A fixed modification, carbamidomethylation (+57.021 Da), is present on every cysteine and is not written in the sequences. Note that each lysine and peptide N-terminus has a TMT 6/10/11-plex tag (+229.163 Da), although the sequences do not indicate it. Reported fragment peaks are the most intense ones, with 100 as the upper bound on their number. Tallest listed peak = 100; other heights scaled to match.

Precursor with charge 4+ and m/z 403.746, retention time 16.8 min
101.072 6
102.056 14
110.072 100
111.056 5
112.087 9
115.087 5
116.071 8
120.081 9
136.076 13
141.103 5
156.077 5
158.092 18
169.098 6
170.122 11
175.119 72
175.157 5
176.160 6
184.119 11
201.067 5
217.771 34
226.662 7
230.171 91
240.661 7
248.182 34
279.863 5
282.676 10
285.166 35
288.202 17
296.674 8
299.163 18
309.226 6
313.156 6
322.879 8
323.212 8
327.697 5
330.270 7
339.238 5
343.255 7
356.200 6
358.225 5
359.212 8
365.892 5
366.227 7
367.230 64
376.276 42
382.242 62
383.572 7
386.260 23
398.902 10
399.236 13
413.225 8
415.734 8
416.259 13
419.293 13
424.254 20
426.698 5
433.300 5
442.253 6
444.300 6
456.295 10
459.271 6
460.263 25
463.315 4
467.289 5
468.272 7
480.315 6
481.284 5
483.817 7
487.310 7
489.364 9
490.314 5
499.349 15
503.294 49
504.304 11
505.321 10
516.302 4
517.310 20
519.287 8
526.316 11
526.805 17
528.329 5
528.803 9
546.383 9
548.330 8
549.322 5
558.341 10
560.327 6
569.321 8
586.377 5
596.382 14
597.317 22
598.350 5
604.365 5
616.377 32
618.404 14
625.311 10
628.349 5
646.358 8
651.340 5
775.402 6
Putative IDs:
1. HLKEETQLR 99%
Theoretical neutral mass: 1610.9510 Da
Explained intensity: 39%
Bonds covered: 8 of 8
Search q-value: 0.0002
Source protein: Protein RUFY3 (Rufy3, Q5FVJ0)
Observed mass: 1610.955 Da
Stretches of unproven order: none
Fragment annotation: Q immonium at 101.072, E immonium at 102.056, H immonium at 110.072, R-NH3 immonium at 112.087, y1-NH3 at 158.092, y1 at 175.119, b1 2+ at 184.119, cleaved tag at 230.171, b2 2+ at 240.661, b3 3+ at 279.863, y2 at 288.202, b4 3+ at 322.879, b4 3+ iso1 at 323.212, a1 at 339.238, b5 3+ at 365.892, b1 at 367.230, parent-H2O 4+ at 399.236, y3 at 416.259, b3 2+ at 419.293, b7 3+ at 442.253, b2 at 480.315, b4 2+ at 483.817, y4 at 517.310, b5 2+ at 548.330, y5-H2O at 628.349, y5 at 646.358, y6 at 775.402

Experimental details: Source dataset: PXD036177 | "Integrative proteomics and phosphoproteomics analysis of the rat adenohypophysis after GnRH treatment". Sample source (organism): Rattus norvegicus. Conditions of this sample: material: adenohypophysis; multiplexed conditions: negative control and GnRH (gonadorelin) treated. The protease here was trypsin. The peptide ions were fragmented by HCD; the mass spectrometer was Q Exactive HF.